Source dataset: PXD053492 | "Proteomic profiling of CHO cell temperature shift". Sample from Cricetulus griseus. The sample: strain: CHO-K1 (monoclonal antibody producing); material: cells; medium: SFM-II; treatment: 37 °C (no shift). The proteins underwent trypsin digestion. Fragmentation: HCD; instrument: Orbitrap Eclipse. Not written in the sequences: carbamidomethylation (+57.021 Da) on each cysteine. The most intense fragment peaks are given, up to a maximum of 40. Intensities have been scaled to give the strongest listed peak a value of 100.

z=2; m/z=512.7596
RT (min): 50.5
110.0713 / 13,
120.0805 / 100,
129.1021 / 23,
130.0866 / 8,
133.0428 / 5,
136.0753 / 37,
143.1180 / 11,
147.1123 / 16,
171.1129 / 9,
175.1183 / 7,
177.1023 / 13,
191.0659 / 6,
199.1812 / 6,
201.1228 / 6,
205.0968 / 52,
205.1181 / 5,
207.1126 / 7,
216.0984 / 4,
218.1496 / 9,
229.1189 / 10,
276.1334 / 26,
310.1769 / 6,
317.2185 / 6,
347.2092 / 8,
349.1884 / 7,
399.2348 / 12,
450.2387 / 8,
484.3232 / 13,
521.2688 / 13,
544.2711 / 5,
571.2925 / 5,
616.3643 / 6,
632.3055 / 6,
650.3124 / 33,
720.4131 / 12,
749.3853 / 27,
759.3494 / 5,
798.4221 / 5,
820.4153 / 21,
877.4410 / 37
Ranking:
#1 FGAVEATMAK, probability 99%
Modified residues: none
Molecular formula: C45H73N11O14S
Calculated mass: 1023.5059 Da
Mass error: -1.2 ppm
Share of listed intensity explained: 72%
Backbone bonds with an ion: 9 of 9
From protein: Prostaglandin E synthase 2 (Ptges2, A0A8C2M156)
Taxon: Cricetulus griseus
Measured neutral mass: 1023.505 Da
Order not shown by the fragments: none
Assignments:
110.0713 / 13 <?>,
120.0805 / 100 <immonium F>,
129.1021 / 23 <y1-H2O>,
130.0866 / 8 <y1-NH3>,
133.0428 / 5 <?>,
136.0753 / 37 <?>,
143.1180 / 11 <internal AV-CO>,
147.1123 / 16 <y1>,
171.1129 / 9 <internal AV>,
175.1183 / 7 <?>,
177.1023 / 13 <a2>,
191.0659 / 6 <?>,
199.1812 / 6 <?>,
201.1228 / 6 <y2-NH3>,
205.0968 / 52 <b2>,
205.1181 / 5 <?>,
207.1126 / 7 <?>,
216.0984 / 4 <?>,
218.1496 / 9 <y2>,
229.1189 / 10 <internal VE>,
276.1334 / 26 <b3>,
310.1769 / 6 <?>,
317.2185 / 6 <?>,
347.2092 / 8 <?>,
349.1884 / 7 <y3>,
399.2348 / 12 <?>,
450.2387 / 8 <y4>,
484.3232 / 13 <?>,
521.2688 / 13 <y5>,
544.2711 / 5 <?>,
571.2925 / 5 <?>,
616.3643 / 6 <?>,
632.3055 / 6 <y6-H2O>,
650.3124 / 33 <y6>,
720.4131 / 12 <?>,
749.3853 / 27 <y7>,
759.3494 / 5 <?>,
798.4221 / 5 <?>,
820.4153 / 21 <y8>,
877.4410 / 37 <y9>